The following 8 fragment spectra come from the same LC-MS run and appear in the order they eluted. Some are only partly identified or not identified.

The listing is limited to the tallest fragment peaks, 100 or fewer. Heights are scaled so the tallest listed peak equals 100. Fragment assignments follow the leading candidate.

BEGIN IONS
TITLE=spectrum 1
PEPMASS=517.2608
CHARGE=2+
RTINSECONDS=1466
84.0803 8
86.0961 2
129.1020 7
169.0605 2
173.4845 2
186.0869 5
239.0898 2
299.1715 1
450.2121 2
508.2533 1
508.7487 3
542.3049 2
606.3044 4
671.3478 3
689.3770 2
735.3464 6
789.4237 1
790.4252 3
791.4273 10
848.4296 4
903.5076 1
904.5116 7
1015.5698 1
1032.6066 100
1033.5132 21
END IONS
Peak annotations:
y(3) 450.2121
y(5) 606.3044
y(6) 735.3464
y(7) 848.4296
b(2) 186.0869
b(3) 299.1715
y(5)-64 542.3049
y(6)-64 671.3478
b(2)-17 169.0605
parent-18^2+ 508.2533
parent-17^2+ 508.7487
parent 1033.5132
imm L/I 86.0961
Proposed peptide: GQIEGVRQM[Oxidation] (confidence 90%)
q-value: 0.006
Organism: Homo sapiens
Neutral mass: 1032.507 Da

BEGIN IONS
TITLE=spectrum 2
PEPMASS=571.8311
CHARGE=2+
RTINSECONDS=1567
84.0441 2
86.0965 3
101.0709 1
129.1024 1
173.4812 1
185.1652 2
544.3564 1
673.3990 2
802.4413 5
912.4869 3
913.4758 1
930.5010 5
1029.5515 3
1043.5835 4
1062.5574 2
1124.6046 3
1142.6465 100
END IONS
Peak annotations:
y(4) 544.3564
y(5) 673.3990
y(6) 802.4413
y(7) 930.5010
y(8) 1043.5835
y(7)-18 912.4869
y(7)-17 913.4758
a(2) 185.1652
parent 1142.6465
imm E-18 84.0441
imm L/I 86.0965
imm Q 101.0709
Proposed peptide: VLQEEKRQL (confidence 99%)
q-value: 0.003
Neutral mass: 1141.648 Da

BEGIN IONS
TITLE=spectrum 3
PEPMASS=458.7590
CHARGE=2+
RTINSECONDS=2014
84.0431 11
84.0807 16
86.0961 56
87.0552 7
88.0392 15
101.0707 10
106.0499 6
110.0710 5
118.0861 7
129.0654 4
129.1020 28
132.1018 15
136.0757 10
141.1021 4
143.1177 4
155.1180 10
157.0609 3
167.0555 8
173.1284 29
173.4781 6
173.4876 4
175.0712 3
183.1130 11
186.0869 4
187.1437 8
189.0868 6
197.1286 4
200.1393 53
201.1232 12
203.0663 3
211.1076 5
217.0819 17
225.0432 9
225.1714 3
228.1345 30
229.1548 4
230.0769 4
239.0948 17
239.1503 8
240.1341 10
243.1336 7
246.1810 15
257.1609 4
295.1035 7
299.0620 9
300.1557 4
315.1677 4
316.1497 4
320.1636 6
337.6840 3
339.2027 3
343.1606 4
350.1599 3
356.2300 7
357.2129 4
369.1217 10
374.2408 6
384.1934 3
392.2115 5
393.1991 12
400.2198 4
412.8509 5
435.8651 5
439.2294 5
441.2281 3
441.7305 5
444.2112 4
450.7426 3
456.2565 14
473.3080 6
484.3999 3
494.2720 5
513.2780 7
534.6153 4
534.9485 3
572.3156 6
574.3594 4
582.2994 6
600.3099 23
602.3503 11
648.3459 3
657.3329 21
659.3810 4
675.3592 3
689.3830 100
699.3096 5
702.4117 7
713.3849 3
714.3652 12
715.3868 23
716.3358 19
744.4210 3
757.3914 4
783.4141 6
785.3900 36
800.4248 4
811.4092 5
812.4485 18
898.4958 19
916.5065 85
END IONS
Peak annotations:
y(1) 118.0861
y(2) 246.1810
y(3) 374.2408
y(4) 473.3080
y(5) 602.3503
y(6) 689.3830
b(2) 228.1345
b(3) 315.1677
b(4) 444.2112
b(7)^2+ 400.2198
y(2)-17 229.1548
y(3)-18 356.2300
y(3)-17 357.2129
b(2)-17 211.1076
a(1) 87.0552
a(2) 200.1393
parent 916.5065
int(SEV) 316.1497
imm E-18 84.0431
imm K-17 84.0807
imm L/I 86.0961
imm Q 101.0707
Proposed peptide: NLSEVQKV (confidence 98%)
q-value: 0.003
Organism: Homo sapiens
Neutral mass: 915.503 Da

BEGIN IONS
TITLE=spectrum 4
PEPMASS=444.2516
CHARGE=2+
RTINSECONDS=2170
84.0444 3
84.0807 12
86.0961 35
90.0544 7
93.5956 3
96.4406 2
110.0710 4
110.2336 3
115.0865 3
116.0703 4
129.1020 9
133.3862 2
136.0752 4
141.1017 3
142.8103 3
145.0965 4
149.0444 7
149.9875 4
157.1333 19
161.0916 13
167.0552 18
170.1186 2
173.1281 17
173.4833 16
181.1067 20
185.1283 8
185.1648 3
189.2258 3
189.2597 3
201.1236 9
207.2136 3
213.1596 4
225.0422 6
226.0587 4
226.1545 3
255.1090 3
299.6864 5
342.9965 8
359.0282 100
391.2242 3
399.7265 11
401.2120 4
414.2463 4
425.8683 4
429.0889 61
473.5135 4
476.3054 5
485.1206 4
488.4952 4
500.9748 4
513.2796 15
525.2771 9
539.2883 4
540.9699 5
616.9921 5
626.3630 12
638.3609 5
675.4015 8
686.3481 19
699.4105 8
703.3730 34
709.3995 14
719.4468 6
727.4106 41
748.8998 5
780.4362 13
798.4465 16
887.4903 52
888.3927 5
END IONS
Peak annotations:
y(1) 90.0544
y(2) 161.0916
y(7) 703.3730
b(2) 185.1283
b(5) 513.2796
b(6) 626.3630
b(7) 727.4106
b(8) 798.4465
b(8)^2+ 399.7265
y(7)-17 686.3481
b(7)-18 709.3995
b(8)-18 780.4362
a(2) 157.1333
a(7) 699.4105
parent 887.4903
imm L/I 86.0961
Proposed peptide: ALGRDITAA (confidence 75%) / AIRGEVTAA (confidence 10%)
Neutral mass: 886.489 Da

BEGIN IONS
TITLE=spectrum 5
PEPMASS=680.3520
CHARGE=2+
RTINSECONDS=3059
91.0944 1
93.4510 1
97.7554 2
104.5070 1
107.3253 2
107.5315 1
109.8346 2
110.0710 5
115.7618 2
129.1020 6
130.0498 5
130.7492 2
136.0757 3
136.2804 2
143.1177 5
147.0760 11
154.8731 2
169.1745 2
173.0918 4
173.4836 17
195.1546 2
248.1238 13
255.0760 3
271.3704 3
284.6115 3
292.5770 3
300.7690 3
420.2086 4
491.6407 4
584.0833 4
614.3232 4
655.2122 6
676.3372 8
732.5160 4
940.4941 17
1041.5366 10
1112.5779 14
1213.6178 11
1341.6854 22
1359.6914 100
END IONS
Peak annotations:
y(1) 147.0760
y(2) 248.1238
y(4) 420.2086
b(9) 940.4941
b(10) 1041.5366
b(11) 1112.5779
b(12) 1213.6178
y(1)-17 130.0498
a(2) 143.1177
parent 1359.6914
imm H 110.0710
Proposed peptide: GLM[Oxidation]TTVHAITATQ (confidence 80%)
Neutral mass: 1358.689 Da

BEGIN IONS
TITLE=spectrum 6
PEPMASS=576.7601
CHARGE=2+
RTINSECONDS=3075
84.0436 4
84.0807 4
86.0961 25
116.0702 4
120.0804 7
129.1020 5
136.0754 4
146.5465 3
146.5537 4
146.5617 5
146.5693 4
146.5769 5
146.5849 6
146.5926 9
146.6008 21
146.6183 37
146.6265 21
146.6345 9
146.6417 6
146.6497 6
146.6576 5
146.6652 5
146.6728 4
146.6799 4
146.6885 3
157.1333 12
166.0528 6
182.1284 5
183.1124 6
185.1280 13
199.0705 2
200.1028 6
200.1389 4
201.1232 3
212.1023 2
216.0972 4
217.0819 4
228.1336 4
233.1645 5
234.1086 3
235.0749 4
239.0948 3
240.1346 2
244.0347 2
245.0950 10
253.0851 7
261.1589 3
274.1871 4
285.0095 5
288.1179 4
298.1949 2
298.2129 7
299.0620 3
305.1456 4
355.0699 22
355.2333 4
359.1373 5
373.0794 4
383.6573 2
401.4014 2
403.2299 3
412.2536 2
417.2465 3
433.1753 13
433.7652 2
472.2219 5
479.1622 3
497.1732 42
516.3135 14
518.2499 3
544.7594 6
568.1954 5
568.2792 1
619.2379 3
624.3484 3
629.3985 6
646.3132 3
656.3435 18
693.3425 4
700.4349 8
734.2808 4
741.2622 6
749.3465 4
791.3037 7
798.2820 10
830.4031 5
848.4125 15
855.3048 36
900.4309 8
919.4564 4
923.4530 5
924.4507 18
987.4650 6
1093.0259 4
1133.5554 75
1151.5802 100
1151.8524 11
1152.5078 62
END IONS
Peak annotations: none
Proposed peptide: no peptide assigned
Neutral mass: 1151.506 Da

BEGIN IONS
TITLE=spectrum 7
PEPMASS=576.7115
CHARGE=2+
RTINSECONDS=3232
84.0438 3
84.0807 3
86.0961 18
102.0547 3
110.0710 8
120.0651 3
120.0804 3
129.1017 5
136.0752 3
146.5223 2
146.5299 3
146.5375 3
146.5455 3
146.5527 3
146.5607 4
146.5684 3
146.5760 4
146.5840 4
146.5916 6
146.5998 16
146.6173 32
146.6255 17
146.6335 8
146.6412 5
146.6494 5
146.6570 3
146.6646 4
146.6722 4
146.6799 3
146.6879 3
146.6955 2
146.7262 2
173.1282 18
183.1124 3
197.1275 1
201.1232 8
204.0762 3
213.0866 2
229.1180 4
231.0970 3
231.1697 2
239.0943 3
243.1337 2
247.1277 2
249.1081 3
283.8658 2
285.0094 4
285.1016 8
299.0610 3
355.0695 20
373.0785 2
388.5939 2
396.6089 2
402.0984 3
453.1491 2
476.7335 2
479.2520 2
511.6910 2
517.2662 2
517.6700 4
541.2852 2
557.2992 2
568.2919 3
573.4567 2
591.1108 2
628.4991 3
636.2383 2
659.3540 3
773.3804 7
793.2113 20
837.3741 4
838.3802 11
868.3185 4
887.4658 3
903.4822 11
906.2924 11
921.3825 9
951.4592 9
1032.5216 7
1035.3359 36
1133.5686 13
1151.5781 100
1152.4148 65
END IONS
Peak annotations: none
Proposed peptide: no peptide assigned
Neutral mass: 1151.408 Da

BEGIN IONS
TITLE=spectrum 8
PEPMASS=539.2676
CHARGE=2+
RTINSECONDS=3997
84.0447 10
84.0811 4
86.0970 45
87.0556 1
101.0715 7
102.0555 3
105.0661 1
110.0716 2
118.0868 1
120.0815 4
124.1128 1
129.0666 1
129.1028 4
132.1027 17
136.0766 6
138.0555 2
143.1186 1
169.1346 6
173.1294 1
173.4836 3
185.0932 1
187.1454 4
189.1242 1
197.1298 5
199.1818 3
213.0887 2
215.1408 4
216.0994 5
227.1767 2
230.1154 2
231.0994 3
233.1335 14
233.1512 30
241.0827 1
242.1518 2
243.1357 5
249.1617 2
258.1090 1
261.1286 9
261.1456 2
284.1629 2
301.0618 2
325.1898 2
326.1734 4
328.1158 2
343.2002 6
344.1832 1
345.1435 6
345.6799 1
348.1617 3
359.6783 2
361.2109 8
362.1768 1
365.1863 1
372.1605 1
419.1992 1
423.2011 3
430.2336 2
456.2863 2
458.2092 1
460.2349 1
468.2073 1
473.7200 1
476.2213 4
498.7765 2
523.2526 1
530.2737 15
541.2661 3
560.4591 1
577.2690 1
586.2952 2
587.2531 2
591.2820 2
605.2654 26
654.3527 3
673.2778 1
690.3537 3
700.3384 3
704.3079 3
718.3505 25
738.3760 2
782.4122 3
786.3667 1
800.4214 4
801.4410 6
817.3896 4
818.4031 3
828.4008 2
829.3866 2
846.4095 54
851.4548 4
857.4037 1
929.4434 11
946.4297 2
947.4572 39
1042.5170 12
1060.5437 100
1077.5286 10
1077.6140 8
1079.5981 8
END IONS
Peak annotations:
y(1) 132.1027
b(2) 215.1408
b(3) 362.1768
b(4) 419.1992
b(6) 605.2654
b(7) 718.3505
b(9) 946.4297
b(2)-18 197.1298
b(6)-64 541.2661
b(6)-18 587.2531
b(7)-64 654.3527
b(7)-18 700.3384
a(2) 187.1454
a(6) 577.2690
a(7) 690.3537
parent 1077.5286
imm L/I 86.0970
imm N 87.0556
Proposed peptide: TLM[Oxidation]GADLNNI (confidence 90%)
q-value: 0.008
Organism: Homo sapiens
Neutral mass: 1076.521 Da

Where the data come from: The biological material was derived from Homo sapiens. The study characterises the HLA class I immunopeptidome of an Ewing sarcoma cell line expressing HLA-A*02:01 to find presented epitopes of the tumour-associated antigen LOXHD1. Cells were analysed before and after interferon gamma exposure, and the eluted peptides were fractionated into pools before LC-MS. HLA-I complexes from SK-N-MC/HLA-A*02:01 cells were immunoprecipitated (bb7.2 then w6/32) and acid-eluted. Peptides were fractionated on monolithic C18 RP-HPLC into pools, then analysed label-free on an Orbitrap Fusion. Conditions of this sample: run type: fraction series; strain: SK-N-MC expressing HLA-A*02:01; material: cells; health: Ewing sarcoma; treatment: untreated; extract: HLA class I peptides (bb7.2 immunoprecipitation); fraction: 2. Enzyme: none (no digestion step). Analysis was carried out on Orbitrap Fusion.